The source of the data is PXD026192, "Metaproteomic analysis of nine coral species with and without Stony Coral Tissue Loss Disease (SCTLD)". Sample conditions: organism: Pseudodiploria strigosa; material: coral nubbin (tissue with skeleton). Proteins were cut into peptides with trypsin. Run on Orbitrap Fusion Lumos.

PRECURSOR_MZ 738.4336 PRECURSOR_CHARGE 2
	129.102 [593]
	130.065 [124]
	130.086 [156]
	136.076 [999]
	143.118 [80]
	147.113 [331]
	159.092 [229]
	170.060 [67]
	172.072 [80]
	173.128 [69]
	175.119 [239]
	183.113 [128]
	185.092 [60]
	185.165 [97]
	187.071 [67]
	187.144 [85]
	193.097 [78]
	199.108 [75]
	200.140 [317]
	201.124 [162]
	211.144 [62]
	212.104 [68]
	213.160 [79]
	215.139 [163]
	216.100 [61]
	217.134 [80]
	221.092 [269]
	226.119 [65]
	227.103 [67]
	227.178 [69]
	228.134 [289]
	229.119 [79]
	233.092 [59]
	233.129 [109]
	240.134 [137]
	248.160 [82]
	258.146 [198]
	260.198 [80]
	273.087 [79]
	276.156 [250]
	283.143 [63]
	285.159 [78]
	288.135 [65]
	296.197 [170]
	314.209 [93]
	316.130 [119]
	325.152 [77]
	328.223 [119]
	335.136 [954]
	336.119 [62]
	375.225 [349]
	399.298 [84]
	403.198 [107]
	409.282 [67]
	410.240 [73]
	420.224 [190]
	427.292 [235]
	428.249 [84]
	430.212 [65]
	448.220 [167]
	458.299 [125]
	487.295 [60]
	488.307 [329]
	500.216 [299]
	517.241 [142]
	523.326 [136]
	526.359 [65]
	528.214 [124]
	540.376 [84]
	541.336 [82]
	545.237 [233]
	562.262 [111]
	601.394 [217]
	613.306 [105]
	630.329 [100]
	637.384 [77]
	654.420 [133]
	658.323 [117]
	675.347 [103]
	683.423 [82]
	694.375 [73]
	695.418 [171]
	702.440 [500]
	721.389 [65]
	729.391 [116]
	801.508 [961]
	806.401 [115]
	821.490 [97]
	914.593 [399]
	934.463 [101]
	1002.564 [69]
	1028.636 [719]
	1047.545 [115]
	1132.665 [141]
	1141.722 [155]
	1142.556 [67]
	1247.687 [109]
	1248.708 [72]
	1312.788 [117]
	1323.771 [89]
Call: YGNLNIVTLLVEK, highly likely
Mods: none; Chemical formula: C68H114N16O20; Theoretical neutral mass: 1474.8395 Da; Precursor error: +8.9 ppm; Share of listed intensity explained: 66%; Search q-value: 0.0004; Neutral mass: 1474.853 Da; Order not shown by the fragments: none
Peak annotations: y1-18 (129.102), y1-17 (130.086), Imm-Y (136.076), y1 (147.113), internal GN (172.072), internal VT-28 (173.128), internal VT-18 (183.113), internal IV-28 (185.165), internal TL-28 (187.144), a2 (193.097), internal NL-28 (200.140), internal VT (201.124), internal IV (213.160), internal TL (215.139), b2 (221.092), internal LL (227.178), internal NL (228.134), internal VE (229.119), y2-18 (258.146), y2 (276.156), internal GNL (285.159), internal IVT-18 (296.197), internal IVT (314.209), internal TLL (328.223), b3 (335.136), y3 (375.225), a4 (420.224), internal IVTL (427.292), internal NIVT (428.249), b4-18 (430.212), b4 (448.220), y4 (488.307), b5-17 (545.237), b5 (562.262), y5 (601.394), b6-17 (658.323), b6 (675.347), y6 (702.440), y7 (801.508), y8 (914.593), y9 (1028.636), y10 (1141.722), y12 (1312.788)